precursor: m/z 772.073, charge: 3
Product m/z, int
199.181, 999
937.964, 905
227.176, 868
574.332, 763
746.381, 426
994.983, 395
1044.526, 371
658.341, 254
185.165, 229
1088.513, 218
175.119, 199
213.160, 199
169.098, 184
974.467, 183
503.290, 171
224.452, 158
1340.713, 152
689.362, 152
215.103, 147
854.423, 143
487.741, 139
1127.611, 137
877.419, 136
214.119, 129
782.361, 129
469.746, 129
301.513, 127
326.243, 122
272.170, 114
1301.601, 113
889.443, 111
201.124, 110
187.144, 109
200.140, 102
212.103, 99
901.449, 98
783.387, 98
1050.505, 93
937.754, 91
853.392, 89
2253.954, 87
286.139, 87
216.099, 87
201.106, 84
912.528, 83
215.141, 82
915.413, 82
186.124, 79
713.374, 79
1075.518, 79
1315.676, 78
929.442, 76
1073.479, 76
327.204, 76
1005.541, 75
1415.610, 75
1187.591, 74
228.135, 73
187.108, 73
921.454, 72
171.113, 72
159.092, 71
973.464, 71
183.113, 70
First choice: LLVNPTGRFEVGGPMGDAGLTGR (99%)
Mods: none
Elemental formula: C100H164N30O31S
Calculated mass: 2313.1899 Da
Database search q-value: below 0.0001
Protein: S-adenosylmethionine synthase (sam1, Q05H72)
Precursor neutral mass: 2313.197 Da
Labelled peaks: [(175.119, "y1"), (503.290, "y5"), (574.332, "y6"), (689.362, "y7"), (746.381, "y8"), (877.419, "y9"), (974.467, "y10"), (487.741, "y10^2"), (1088.513, "y12"), (1187.591, "y13"), (889.443, "y18^2"), (937.964, "y19^2"), (994.983, "y20^2"), (1044.526, "y21^2"), (227.176, "b2"), (326.243, "b3"), (1127.611, "b10"), (1340.713, "b13"), (929.442, "y19-NH3^2"), (199.181, "a2"), (171.113, "int(GL)"), (185.165, "int(LV-CO)"), (186.124, "int(VN-CO)"), (187.144, "int(LT-CO)"), (212.103, "int(NP)"), (213.160, "int(LV)"), (214.119, "int(VN)"), (215.141, "int(LT)"), (286.139, "int(EVG)"), (327.204, "int(LVN)")]

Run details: Species sampled: Streptomyces peucetius subsp. caesius. The proteins were cleaved with trypsin. Fragmentation: HCD; instrument: Q Exactive HF.